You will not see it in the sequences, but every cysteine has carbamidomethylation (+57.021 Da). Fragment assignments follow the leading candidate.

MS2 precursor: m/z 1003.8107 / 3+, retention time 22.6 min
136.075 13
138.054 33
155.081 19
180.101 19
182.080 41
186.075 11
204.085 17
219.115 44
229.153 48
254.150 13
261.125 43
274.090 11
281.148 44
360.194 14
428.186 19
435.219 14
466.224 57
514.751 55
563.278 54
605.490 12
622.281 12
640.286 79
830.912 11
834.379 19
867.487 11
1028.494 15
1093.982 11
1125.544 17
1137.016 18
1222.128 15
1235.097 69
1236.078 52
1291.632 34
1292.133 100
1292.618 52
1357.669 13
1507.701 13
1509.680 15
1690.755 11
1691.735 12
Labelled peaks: 182.080 = y1 +Y; 281.148 = y2 +V; 428.186 = y3 +M(ox); 1690.755 = y15; 155.081 = b2 +GP; 640.286 = b6; 834.379 = b8 +PP; 466.224 = b9++ +P; 1028.494 = b10 +P; 514.751 = b10++; 1125.544 = b11 +P; 563.278 = b11++; 1137.016 = b22++; 1235.097 = b24++ +PV; 1291.632 = b25++ +L; 622.281 = b6-H2O; 261.125 = internal LM(ox); 360.194 = internal VLM(ox); 136.075 = imm Y; 1292.133 = b25++ iso1
Candidates:
1) GPQYGHPPPPPPPPEYGPHADSPVLM(ox)VY	90%
Mods: oxidation on M26; Calculated monoisotopic mass: 3008.4167 Da; Explained intensity: 63%; Cleavages seen: 12 of 27; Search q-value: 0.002

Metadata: The enzyme used for digestion was chymotrypsin. Note that the data were acquired on Q Exactive with HCD fragmentation.